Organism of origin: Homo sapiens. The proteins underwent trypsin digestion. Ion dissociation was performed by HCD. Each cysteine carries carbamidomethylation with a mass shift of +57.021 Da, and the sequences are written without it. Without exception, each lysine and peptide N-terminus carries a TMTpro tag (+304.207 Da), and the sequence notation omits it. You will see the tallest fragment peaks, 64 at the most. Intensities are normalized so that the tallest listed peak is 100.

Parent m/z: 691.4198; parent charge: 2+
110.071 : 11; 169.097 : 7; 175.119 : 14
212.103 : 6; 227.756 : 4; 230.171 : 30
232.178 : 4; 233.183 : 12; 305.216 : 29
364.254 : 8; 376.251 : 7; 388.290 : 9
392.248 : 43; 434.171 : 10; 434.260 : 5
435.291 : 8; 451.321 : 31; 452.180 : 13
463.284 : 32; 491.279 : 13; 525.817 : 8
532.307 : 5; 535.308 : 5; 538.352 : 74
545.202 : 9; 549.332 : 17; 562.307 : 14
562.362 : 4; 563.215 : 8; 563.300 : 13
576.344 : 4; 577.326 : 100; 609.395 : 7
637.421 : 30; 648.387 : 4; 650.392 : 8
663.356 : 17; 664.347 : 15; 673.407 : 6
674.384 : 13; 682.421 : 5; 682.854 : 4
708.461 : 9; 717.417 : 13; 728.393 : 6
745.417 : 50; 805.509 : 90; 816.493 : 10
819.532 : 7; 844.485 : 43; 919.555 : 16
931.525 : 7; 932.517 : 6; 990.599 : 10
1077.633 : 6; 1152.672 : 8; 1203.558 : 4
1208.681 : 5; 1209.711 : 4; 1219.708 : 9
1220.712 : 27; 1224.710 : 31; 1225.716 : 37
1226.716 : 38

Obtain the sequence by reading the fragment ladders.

The precursor ion (m/z 691.4198, charge 2+) has a neutral mass of 1380.825 Da.

The y series is read from the C-terminus and starts from water plus a proton (19.018):
y1 451.321: +432.303 = K(+304.21)
y2 538.352: +87.031 = S
y3 637.421: +99.069 = V
y4 708.461: +71.040 = A
y5 805.509: +97.048 = P
y6 919.555: +114.046 = N
y7 990.599: +71.044 = A
MH+ exceeds the last y ion by 391.23, corresponding to S with the terminal +304.21

b ladder as read from the N-terminus, with a proton (1.007) as the base:
b1 392.248: +391.241 = S with the terminal +304.21
b2 463.284: +71.036 = A
b3 577.326: +114.042 = N
b4 674.384: +97.058 = P
b5 745.417: +71.033 = A
b6 844.485: +99.068 = V
b7 931.525: +87.040 = S
Step from the last b ion to MH+ less water: 432.30 = K(+304.21)

Match = SANPAVSK, mass (calc.) = 1380.822 Da.

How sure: 0.99
Assignments:
m/z 169.097: internal PA
m/z 212.103: internal NP
m/z 305.216: intact tag
m/z 364.254: a1
m/z 392.248: b1
m/z 435.291: a2
m/z 451.321: y1
m/z 463.284: b2
m/z 538.352: y2
m/z 549.332: a3
m/z 577.326: b3
m/z 637.421: y3
m/z 674.384: b4
m/z 682.421: parent-H2O²⁺
m/z 708.461: y4
m/z 728.393: b5-NH3
m/z 745.417: b5
m/z 805.509: y5
m/z 816.493: a6
m/z 844.485: b6
m/z 919.555: y6
m/z 931.525: b7
m/z 990.599: y7